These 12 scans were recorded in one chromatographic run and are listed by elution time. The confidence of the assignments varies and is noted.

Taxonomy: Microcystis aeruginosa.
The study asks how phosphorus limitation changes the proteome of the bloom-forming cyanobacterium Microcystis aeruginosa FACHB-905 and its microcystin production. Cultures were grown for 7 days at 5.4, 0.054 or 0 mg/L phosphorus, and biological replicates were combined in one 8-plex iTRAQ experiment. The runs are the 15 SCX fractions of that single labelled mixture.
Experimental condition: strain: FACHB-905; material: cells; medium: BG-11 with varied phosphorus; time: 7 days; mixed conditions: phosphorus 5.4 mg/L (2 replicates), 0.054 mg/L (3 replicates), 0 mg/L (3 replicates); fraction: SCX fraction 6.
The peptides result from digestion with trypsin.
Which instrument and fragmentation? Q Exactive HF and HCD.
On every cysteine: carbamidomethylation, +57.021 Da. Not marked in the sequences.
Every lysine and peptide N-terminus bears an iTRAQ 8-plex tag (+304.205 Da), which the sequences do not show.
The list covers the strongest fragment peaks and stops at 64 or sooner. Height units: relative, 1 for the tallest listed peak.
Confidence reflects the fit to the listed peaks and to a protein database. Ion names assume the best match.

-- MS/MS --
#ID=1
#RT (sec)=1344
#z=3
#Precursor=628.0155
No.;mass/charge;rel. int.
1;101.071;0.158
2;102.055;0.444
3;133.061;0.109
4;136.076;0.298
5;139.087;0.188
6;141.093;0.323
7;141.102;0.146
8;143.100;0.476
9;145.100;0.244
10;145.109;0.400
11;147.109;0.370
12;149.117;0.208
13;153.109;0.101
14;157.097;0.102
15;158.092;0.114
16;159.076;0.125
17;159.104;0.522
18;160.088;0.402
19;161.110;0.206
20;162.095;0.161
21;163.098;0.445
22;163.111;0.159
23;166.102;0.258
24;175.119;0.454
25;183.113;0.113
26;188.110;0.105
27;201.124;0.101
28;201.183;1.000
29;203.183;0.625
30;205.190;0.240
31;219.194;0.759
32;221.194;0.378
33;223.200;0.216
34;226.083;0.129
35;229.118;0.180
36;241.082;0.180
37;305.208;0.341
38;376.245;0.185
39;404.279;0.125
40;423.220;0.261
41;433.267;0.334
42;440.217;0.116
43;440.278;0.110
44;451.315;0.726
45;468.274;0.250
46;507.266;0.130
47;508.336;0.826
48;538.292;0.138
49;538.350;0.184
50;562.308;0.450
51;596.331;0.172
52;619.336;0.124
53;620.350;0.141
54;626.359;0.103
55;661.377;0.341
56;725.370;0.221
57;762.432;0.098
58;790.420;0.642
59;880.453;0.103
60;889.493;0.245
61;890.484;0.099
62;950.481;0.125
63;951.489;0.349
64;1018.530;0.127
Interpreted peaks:
y1: 451.315
y2: 508.336
b1: 433.267
b2: 562.308
b3: 661.377
b4: 790.420
b5: 889.493
b6: 1018.530
y7-NH3²⁺: 538.292
imm. Q: 101.071
imm. E: 102.055
cleaved tag: 305.208
Rank 1: QEVEVEENIGK
Estimated confidence: 98%
Other possibilities: none

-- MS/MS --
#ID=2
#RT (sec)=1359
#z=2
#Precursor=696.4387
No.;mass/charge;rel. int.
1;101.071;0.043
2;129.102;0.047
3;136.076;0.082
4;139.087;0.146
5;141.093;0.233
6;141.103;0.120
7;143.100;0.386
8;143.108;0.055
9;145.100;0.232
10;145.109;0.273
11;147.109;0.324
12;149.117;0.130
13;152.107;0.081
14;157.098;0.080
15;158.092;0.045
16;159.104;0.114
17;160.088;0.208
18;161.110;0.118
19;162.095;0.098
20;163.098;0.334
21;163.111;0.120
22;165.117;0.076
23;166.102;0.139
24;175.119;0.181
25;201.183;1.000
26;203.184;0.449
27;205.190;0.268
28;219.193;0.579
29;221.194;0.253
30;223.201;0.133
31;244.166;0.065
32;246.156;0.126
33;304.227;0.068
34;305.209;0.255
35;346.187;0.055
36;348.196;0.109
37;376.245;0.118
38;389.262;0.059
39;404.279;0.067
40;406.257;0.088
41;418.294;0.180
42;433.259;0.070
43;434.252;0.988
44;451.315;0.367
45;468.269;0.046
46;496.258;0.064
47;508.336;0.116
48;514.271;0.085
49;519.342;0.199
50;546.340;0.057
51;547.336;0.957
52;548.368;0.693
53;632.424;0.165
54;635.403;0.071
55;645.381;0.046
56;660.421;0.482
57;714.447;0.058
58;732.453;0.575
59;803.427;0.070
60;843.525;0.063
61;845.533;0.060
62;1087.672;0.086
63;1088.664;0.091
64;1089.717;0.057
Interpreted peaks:
y1: 451.315
y2: 548.368
y3: 635.403
y4: 732.453
y5: 845.533
b1: 434.252
b2: 547.336
b3: 660.421
y4-H2O: 714.447
a1: 406.257
a2: 519.342
a3: 632.424
cleaved tag: 305.209
Rank 1: ELIPSPK
Estimated confidence: 90%
Other possibilities: none

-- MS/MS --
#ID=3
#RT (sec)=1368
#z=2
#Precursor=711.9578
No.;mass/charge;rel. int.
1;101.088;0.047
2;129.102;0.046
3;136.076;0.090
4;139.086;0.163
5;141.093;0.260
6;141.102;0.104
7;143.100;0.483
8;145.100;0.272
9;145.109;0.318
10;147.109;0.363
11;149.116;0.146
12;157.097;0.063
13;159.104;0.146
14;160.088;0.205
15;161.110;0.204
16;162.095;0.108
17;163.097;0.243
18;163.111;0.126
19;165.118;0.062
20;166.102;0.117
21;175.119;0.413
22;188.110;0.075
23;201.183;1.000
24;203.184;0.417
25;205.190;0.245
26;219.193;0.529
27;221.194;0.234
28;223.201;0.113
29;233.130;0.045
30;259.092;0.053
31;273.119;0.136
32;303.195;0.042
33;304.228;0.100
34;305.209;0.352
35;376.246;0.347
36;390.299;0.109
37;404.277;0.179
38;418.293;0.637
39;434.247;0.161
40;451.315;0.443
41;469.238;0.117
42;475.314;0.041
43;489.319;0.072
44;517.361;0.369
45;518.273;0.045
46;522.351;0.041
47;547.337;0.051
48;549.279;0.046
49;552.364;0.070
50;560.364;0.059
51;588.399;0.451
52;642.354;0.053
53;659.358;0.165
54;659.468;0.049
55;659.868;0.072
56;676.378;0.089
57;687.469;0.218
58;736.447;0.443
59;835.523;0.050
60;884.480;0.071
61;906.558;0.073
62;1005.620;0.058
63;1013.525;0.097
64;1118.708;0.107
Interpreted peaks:
y1: 451.315
y2: 552.364
y4: 736.447
y5: 835.523
y6: 906.558
y7: 1005.620
b1: 418.293
b2: 517.361
b3: 588.399
b4: 687.469
a1: 390.299
cleaved tag: 305.209
Rank 1: LVAVPSTK
Estimated confidence: 85%
Other possibilities: other, probability 15%

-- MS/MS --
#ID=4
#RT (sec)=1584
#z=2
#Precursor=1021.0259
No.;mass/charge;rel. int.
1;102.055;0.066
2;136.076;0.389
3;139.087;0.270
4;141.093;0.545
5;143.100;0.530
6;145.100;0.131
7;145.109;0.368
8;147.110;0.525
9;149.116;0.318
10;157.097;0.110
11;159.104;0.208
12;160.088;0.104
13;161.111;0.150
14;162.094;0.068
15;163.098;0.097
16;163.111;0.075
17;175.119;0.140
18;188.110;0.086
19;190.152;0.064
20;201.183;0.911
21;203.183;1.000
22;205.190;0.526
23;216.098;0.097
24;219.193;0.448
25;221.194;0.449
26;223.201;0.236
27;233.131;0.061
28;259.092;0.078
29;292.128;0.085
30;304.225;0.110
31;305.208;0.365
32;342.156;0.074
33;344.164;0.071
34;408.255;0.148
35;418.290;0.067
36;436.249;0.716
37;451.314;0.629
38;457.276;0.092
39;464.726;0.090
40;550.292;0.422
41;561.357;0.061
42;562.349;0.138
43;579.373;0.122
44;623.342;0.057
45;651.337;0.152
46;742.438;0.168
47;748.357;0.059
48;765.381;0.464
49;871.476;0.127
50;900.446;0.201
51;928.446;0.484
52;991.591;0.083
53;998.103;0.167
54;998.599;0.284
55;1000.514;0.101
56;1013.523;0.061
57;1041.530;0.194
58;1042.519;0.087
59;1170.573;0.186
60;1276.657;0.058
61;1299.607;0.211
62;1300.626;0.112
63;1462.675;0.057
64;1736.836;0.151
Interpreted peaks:
y1: 451.314
y2: 579.373
y3: 742.438
y4: 871.476
y5: 1000.514
y7: 1276.657
b1: 436.249
b2: 550.292
b3: 651.337
b4: 765.381
b5: 928.446
b6: 1041.530
b7: 1170.573
b8: 1299.607
b9: 1462.675
y2-NH3: 562.349
b4-NH3: 748.357
a1: 408.255
a3: 623.342
a5: 900.446
imm. E: 102.055
imm. Y: 136.076
cleaved tag: 305.208
Rank 1: MNTNYLEEYQK
Estimated confidence: 99%
Other possibilities: none

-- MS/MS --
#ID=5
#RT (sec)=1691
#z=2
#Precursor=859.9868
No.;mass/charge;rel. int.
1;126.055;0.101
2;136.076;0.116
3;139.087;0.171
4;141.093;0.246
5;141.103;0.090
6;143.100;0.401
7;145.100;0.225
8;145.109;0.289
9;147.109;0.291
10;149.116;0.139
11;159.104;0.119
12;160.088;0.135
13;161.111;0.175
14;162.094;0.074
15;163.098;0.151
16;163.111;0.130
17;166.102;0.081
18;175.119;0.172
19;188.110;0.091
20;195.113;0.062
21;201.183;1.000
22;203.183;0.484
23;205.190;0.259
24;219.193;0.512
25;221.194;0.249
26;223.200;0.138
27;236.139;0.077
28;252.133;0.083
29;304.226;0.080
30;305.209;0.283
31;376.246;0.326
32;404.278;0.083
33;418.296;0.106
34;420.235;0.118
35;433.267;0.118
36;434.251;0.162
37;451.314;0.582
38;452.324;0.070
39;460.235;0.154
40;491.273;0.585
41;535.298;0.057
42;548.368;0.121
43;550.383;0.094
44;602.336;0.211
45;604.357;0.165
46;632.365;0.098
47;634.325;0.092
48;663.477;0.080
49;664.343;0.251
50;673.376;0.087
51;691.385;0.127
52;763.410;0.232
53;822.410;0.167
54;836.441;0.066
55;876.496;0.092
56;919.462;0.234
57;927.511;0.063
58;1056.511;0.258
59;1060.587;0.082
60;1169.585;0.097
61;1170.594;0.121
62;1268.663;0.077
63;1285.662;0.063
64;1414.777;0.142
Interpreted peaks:
y1: 451.314
y2: 550.383
y3: 663.477
y5²⁺: 433.267
b1: 376.246
b2: 491.273
b3: 604.357
b4: 691.385
b7: 1056.511
b8: 1169.585
b9: 1268.663
b4-H2O: 673.376
b5-H2O: 836.441
imm. Y: 136.076
cleaved tag: 305.209
b8 iso1: 1170.594
Rank 1: ADLSYSDLVK
Estimated confidence: 95%
Other possibilities: none

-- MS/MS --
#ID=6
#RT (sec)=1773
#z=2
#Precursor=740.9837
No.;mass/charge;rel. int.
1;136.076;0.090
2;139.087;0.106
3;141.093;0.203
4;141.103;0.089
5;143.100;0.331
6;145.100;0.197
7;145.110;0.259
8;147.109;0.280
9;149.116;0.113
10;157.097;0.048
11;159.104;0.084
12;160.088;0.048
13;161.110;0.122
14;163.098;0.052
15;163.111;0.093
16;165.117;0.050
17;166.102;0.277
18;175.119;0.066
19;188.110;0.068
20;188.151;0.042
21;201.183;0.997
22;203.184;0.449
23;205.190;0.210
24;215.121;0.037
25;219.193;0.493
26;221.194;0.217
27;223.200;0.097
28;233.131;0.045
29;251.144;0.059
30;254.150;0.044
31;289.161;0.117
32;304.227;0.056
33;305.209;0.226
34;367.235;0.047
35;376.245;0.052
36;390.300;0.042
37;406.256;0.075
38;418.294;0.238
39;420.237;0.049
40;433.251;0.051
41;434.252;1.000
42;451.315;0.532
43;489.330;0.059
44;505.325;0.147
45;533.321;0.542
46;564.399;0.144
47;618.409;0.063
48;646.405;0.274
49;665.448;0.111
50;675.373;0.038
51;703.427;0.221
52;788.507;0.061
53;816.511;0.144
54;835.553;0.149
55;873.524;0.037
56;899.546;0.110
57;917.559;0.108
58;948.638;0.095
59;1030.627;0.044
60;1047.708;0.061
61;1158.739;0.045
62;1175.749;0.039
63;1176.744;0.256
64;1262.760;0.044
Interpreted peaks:
y1: 451.315
y2: 564.399
y3: 665.448
y5: 835.553
y6: 948.638
y7: 1047.708
b1: 434.252
b2: 533.321
b3: 646.405
b4: 703.427
b5: 816.511
b6: 917.559
b6-H2O: 899.546
a1: 406.256
a2: 505.325
a3: 618.409
cleaved tag: 305.209
Rank 1: EVIGLTLK
Estimated confidence: 90%
Other possibilities: none

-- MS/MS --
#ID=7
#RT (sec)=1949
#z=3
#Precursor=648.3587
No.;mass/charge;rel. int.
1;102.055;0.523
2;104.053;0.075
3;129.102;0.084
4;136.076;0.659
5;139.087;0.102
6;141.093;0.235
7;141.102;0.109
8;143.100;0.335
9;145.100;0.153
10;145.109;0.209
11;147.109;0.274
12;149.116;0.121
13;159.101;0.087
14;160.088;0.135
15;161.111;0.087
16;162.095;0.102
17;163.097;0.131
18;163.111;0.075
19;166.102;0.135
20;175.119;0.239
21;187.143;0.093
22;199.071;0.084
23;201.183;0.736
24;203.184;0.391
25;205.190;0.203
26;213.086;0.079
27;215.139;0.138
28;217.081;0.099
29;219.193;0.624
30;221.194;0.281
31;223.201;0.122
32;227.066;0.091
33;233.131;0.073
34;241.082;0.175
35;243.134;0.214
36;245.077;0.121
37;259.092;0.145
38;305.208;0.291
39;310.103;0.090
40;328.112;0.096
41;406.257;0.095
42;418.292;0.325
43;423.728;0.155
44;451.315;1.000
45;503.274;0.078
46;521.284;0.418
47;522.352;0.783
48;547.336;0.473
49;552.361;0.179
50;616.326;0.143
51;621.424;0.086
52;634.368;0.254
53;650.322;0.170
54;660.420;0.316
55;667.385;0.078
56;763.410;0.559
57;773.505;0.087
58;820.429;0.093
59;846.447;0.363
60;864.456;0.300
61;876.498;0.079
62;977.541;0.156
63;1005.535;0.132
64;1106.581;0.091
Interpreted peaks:
y1: 451.315
y2: 522.352
y3: 621.424
b1: 406.257
b2: 521.284
b3: 634.368
b4: 763.410
b5: 864.456
b6: 977.541
b7: 1106.581
b2-H2O: 503.274
b5-H2O: 846.447
imm. E: 102.055
cleaved tag: 305.208
Rank 1: TDLETLEESVAK
Estimated confidence: 90%
Other possibilities: none

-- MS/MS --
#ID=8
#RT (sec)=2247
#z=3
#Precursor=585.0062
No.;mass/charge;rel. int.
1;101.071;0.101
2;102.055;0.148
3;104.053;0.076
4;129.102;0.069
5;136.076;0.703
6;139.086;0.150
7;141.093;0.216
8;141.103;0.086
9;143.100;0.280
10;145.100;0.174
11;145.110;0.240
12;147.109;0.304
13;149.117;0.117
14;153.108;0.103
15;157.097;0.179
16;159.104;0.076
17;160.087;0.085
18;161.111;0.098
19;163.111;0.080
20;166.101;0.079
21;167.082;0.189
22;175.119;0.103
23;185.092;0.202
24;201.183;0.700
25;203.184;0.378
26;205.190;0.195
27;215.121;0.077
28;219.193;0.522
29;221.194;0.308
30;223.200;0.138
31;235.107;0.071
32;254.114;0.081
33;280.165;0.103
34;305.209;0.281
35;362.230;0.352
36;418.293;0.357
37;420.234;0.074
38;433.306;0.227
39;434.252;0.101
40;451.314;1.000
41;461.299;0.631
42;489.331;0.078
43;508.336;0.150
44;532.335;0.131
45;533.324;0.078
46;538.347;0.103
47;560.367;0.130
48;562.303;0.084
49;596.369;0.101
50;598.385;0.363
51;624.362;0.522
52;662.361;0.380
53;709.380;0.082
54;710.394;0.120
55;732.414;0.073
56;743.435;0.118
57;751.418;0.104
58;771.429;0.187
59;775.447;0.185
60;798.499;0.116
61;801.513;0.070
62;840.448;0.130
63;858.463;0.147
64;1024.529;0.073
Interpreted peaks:
y1: 451.314
y2: 598.385
y4: 798.499
b1: 362.230
b2: 461.299
b3: 624.362
b4: 771.429
b5: 858.463
b5-H2O: 840.448
b7-H2O: 1024.529
a2: 433.306
a3: 596.369
a4: 743.435
imm. Y: 136.076
cleaved tag: 305.209
Rank 1: GVYFSPSLFK
Estimated confidence: 98%
Other possibilities: none

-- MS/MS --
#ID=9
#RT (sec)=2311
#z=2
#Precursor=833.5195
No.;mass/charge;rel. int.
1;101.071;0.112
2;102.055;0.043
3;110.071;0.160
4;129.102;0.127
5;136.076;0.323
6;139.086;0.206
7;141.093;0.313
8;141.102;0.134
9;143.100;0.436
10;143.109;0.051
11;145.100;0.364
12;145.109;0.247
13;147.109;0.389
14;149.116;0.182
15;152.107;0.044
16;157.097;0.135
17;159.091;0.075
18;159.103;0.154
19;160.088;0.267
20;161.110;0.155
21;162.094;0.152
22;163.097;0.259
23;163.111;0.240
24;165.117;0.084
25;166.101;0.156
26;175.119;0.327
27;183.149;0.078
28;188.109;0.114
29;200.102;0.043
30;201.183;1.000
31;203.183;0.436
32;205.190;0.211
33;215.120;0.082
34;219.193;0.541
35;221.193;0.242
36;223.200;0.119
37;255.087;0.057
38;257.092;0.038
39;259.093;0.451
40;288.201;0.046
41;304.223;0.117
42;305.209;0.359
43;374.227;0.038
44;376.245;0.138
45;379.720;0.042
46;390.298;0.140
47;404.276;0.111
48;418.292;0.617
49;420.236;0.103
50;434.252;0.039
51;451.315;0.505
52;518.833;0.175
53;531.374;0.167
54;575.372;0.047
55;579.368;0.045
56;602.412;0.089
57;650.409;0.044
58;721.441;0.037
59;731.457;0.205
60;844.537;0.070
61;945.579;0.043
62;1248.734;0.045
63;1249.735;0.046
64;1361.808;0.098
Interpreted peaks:
y1: 451.315
y2: 579.368
y3: 650.409
y4: 721.441
y9: 1248.734
b1: 418.292
b2: 531.374
b3: 602.412
b4: 731.457
b5: 844.537
b6: 945.579
a1: 390.298
imm. Q: 101.071
imm. E: 102.055
cleaved tag: 305.209
y9 iso1: 1249.735
Rank 1: LLAELTAAQK
Estimated confidence: 95%
Other possibilities: none

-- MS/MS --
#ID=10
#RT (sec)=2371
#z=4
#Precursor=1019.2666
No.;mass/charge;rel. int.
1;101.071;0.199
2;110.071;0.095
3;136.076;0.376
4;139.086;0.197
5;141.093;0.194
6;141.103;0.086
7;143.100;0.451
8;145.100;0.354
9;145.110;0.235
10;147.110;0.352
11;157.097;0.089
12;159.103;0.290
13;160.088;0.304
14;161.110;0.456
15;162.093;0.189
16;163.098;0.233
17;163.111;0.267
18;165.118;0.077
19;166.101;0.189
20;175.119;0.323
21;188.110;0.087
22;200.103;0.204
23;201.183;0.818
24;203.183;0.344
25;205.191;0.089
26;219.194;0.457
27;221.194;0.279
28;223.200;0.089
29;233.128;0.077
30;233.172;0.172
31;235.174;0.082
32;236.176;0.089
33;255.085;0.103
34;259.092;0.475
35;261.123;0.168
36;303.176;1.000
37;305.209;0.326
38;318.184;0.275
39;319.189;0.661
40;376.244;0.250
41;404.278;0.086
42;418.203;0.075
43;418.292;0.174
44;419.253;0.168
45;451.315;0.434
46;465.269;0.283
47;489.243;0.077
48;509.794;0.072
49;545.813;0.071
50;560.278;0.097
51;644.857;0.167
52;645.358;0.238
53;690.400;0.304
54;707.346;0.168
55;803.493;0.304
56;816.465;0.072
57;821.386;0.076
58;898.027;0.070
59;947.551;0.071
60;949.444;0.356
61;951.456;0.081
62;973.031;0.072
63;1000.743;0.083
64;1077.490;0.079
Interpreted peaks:
y1: 175.119
y2: 303.176
y3: 418.203
y4: 489.243
y5: 560.278
y6: 707.346
y7: 821.386
y9: 949.444
y10: 1077.490
b1: 376.244
b4: 690.400
b5: 803.493
b7: 947.551
int(GAA): 200.103
imm. Q: 101.071
imm. Y: 136.076
cleaved tag: 305.209
Rank 1: ANSLISGAAQAVYNKYPYTTQM[Oxidation]QGANFAADQR
Estimated confidence: 90%
Other possibilities: none

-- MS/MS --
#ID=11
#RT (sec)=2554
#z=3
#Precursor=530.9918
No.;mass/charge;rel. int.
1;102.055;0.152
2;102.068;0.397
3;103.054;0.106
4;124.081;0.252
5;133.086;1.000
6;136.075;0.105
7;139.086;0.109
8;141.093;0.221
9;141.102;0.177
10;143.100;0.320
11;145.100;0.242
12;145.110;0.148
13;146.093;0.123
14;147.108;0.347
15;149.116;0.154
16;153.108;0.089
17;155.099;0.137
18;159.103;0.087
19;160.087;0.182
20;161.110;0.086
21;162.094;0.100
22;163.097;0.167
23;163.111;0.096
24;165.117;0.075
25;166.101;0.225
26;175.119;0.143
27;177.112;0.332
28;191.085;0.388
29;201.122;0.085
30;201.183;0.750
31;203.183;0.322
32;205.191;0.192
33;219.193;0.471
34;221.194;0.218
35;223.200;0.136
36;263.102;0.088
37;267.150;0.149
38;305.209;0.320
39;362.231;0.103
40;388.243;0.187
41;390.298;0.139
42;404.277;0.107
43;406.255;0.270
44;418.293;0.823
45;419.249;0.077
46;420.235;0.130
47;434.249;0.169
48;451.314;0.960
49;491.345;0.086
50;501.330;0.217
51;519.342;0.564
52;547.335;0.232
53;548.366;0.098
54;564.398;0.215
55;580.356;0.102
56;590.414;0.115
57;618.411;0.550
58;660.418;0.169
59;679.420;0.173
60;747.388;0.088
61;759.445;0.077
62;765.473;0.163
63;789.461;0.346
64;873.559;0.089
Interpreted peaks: no assignments
Rank 1: no peptide assigned

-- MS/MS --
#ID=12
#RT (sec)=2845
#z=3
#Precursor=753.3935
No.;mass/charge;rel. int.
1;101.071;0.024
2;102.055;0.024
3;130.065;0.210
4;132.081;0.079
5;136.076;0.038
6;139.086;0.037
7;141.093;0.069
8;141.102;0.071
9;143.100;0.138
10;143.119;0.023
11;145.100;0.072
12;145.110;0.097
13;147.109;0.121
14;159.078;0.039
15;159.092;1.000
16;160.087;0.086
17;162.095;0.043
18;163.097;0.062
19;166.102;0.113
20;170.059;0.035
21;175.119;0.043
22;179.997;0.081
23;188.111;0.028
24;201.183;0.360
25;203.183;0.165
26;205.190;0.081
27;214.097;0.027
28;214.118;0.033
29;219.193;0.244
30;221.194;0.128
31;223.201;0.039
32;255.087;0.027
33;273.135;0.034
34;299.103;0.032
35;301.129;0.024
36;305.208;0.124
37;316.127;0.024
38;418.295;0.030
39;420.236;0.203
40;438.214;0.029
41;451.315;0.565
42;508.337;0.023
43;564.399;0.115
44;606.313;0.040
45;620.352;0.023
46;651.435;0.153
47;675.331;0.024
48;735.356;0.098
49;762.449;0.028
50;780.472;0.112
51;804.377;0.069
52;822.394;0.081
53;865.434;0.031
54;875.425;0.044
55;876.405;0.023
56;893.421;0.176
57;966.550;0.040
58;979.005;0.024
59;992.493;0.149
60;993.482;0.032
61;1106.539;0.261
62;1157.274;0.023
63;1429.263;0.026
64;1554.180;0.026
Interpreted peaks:
y1: 451.315
y2: 564.399
y3: 651.435
y4: 780.472
y5: 966.550
b1: 420.236
b2: 606.313
b3: 735.356
b4: 822.394
b5: 893.421
b6: 992.493
b7: 1106.539
b4-H2O: 804.377
a5: 865.434
int(VN): 214.118
int(NW-CO): 273.135
int(NW): 301.129
int(WE): 316.127
imm. E: 102.055
imm. W: 159.092
cleaved tag: 305.208
Rank 1: DWESAVNWWESIK
Estimated confidence: 99%
Other possibilities: none